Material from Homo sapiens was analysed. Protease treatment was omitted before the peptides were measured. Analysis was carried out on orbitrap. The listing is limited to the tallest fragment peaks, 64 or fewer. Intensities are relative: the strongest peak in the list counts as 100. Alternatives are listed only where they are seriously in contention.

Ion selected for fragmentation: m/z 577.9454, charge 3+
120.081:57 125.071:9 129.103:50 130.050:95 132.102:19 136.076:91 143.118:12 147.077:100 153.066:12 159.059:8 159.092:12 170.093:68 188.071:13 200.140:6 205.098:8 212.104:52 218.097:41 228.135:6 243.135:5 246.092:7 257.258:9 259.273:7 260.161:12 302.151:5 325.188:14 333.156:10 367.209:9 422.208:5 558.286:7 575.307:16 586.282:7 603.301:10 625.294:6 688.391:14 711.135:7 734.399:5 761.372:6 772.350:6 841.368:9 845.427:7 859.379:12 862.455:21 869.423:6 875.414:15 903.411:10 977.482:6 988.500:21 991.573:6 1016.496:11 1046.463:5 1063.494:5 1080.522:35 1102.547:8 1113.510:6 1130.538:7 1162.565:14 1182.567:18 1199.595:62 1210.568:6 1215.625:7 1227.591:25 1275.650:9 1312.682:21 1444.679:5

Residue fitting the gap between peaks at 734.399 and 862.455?
The gap amounts to 128.056; the matching residue is glutamine (Q) at residue mass 128.059.

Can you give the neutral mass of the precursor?
With 1.00728 as the proton mass, (m/z − 1.00728) × 3 = 1730.814 Da.

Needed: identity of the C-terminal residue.
Q (glutamine).

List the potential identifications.
#1 NMPNLNADQRNGFIQ, 99%

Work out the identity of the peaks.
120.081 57 F immonium
125.071 9 ?
129.103 50 ?
130.050 95 y1-17
132.102 19 ?
136.076 91 ?
143.118 12 ?
147.077 100 y1
153.066 12 ?
159.059 8 ?
159.092 12 ?
170.093 68 ?
188.071 13 ?
200.140 6 ?
205.098 8 ?
212.104 52 ?
218.097 41 a2
228.135 6 ?
243.135 5 y2-17
246.092 7 b2
257.258 9 ?
259.273 7 ?
260.161 12 y2
302.151 5 ?
325.188 14 internal PNL
333.156 10 ?
367.209 9 ?
422.208 5 ?
558.286 7 ?
575.307 16 ?
586.282 7 ?
603.301 10 ?
625.294 6 internal PNLNAD
688.391 14 ?
711.135 7 ?
734.399 5 y6
761.372 6 ?
772.350 6 ?
841.368 9 ?
845.427 7 y7-17
859.379 12 ?
862.455 21 y7
869.423 6 ?
875.414 15 ?
903.411 10 ?
977.482 6 y8
988.500 21 ?
991.573 6 ?
1016.496 11 ?
1046.463 5 ?
1063.494 5 ?
1080.522 35 ?
1102.547 8 ?
1113.510 6 ?
1130.538 7 ?
1162.565 14 y10
1182.567 18 ?
1199.595 62 ?
1210.568 6 ?
1215.625 7 ?
1227.591 25 ?
1275.650 9 y11
1312.682 21 ?
1444.679 5 ?

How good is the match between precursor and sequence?
Computed m/z 577.9459, giving -0.9 ppm error.

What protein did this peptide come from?
Immunoglobulin G-binding protein A (spa, P38507, Staphylococcus aureus), residues 52 to 66.